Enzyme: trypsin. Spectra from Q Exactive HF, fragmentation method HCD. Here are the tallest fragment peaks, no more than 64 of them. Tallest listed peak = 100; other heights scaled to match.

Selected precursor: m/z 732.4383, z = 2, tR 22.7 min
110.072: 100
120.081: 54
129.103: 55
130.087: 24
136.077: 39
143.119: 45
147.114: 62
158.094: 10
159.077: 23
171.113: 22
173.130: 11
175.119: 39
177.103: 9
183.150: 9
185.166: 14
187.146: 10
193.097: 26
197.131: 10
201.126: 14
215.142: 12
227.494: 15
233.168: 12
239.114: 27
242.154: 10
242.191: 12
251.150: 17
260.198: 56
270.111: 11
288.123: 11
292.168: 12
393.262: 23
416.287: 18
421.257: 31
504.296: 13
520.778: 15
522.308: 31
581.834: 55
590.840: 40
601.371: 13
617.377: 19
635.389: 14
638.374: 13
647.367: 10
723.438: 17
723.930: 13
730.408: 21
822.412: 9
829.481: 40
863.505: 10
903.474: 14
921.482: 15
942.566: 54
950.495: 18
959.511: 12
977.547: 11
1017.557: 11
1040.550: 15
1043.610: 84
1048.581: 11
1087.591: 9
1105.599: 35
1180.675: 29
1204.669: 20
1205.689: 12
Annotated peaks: [(147.114, "y1 +K"), (260.198, "y2 +L"), (416.287, "y4 +GV"), (601.371, "y6 +NA"), (730.408, "y7 +E"), (829.481, "y8 +V"), (942.566, "y9 +I"), (1043.610, "y10 +T"), (1180.675, "y11 +H"), (590.840, "y11²⁺"), (171.113, "b2 +GL"), (421.257, "b4 +IH"), (522.308, "b5 +T"), (635.389, "b6 +I"), (863.505, "b8 +VE"), (977.547, "b9 +N"), (1048.581, "b10 +A"), (1105.599, "b11 +G"), (1204.669, "b12 +V"), (129.103, "y1-H2O"), (130.087, "y1-NH3"), (581.834, "y11-H2O²⁺"), (638.374, "y12-H2O²⁺"), (504.296, "b5-H2O"), (617.377, "b6-H2O"), (1087.591, "b11-H2O"), (143.119, "a2"), (393.262, "a4"), (723.438, "p-H2O²⁺"), (723.930, "p-NH3²⁺"), (187.146, "int. TI-CO"), (197.131, "int. TI-H2O"), (215.142, "int. TI"), (239.114, "int. HT"), (251.150, "int. IH"), (110.072, "immonium H")]
Suggested sequence: GLIHTIVENAGVLK [strong, 90%]
PTMs: none
Mass error: +7.7 ppm
Explained intensity: 70%
Cleavages seen: 12 of 13
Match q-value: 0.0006
Residues the ladder does not order: G1-L2